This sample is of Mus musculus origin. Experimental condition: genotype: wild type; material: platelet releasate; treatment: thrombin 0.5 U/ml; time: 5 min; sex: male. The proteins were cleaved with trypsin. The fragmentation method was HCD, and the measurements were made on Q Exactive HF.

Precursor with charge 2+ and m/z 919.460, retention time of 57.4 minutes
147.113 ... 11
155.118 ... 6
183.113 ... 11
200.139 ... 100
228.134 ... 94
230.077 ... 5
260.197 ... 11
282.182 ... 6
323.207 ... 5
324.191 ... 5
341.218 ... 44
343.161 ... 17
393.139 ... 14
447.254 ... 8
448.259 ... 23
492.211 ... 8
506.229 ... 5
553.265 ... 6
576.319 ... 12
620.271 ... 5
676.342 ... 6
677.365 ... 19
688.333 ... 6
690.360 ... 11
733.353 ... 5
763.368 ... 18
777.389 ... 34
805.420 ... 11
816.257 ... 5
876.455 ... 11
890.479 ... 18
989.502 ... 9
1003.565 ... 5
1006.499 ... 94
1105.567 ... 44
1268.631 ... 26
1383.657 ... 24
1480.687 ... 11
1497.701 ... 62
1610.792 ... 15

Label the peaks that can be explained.
y1: 147.113
y2: 260.197
y4: 448.259
y5: 576.319
y6: 677.365
y7: 805.420
y9: 1006.499
y10: 1105.567
y11: 1268.631
y12: 1383.657
y13: 1497.701
y14: 1610.792
b2: 228.134
b3: 341.218
b6: 733.353
y13-NH3: 1480.687
b3-H2O: 323.207
b3-NH3: 324.191
b5-NH3: 553.265
a2: 200.139
int(ND): 230.077
int(IND): 343.161
int(NDY): 393.139
int(NDYV): 492.211

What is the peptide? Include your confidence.
NLINDYVSNQTQGMIK (confident, 99%)

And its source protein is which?
Serine protease inhibitor A3K (Serpina3k, P07759), residues 177 to 192.

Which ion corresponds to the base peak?
m/z 200.139 represents a2, namely the first 2 residues (NL), charge 1+, minus CO.

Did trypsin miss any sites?
No site was missed.

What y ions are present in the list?
y1, y2, y4, y5, y6, y7, y9, y10, y11, y12, y13 and y14.